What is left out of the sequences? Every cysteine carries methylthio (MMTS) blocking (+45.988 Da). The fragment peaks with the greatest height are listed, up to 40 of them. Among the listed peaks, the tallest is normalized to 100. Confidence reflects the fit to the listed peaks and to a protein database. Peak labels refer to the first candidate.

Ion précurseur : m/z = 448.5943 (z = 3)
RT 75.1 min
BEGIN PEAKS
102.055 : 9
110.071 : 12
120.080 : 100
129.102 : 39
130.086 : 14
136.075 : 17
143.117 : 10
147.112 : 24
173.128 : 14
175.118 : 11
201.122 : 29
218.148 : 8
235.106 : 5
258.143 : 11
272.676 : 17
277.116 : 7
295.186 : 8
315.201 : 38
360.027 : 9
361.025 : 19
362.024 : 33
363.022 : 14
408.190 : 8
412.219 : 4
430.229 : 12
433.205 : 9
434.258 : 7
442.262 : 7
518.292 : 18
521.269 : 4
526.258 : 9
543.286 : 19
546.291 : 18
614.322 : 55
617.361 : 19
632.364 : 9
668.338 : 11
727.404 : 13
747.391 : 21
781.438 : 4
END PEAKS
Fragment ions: 147.112 is y1 +K; 218.148 is y2 +A; 315.201 is y3 +P; 543.286 is y5 +NN; 614.322 is y6 +A; 727.404 is y7 +I; 617.361 is b5; 129.102 is y1-H2O; 130.086 is y1-NH3; 201.122 is y2-NH3; 412.219 is y4-NH3; 526.258 is y5-NH3; 258.143 is internal KE; 277.116 is internal EF; 518.292 is internal KEFL; 102.055 is imm(E); 120.080 is imm(F)
Possible sequences: {"VKEFLIANNPAK": "almost certain"}
Modified residues: none; Mass error: +0.1 ppm; Matched intensity: 60%; Cleavages seen: 6 of 11; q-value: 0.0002; Protein match: tRNA (32-2'-O)-methyltransferase regulator TRM732 (TRM732, Q03496); Protein positions: 17-28

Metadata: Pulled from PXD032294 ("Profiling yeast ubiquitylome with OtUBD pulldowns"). Sample source (organism): Saccharomyces cerevisiae. Conditions of this sample: material: whole cell lysate, affinity pulldown eluate; medium: YPD; time: mid-exponential phase. The protein sample was treated with trypsin for digestion. Instrument = Q Exactive.